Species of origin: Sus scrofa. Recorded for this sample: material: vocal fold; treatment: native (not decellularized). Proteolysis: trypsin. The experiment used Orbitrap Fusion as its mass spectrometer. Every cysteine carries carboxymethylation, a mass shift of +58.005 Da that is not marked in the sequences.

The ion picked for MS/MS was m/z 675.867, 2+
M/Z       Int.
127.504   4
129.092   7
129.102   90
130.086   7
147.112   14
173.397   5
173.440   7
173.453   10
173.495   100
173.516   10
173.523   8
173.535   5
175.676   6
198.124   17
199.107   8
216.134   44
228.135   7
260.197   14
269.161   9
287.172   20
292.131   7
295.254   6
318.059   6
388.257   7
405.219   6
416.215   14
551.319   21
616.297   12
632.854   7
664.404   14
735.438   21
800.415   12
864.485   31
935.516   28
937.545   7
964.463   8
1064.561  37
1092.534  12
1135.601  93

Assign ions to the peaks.
y1-H2O 129.10 | y1-NH3 130.09 | y1 147.11 | b2-H2O 198.12 | b2-NH3 199.11 | b2 216.13 | y2 260.20 | b3-H2O 269.16 | b3 287.17 | YQ internal 292.13 | y3 388.26 | b4 416.22 | y4 551.32 | b6 616.30 | y5 664.40 | y6 735.44 | b8 800.42 | y7 864.49 | y8 935.52 | y9 1064.56 | y10 1135.60

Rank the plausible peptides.
SKAEAEALYQIK (confidence 99%)

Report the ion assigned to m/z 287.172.
m/z 287.172 is labelled b3, which refers to the first 3 residues (SKA), charge 1+.

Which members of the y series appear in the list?
y1, y2, y3, y4, y5, y6, y7, y8, y9 and y10.

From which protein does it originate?
Keratin 8 (KRT8, A0A4X1WBM7), residues 322 to 333; number of other genes with the same peptide: 1.

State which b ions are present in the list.
b2, b3, b4, b6 and b8.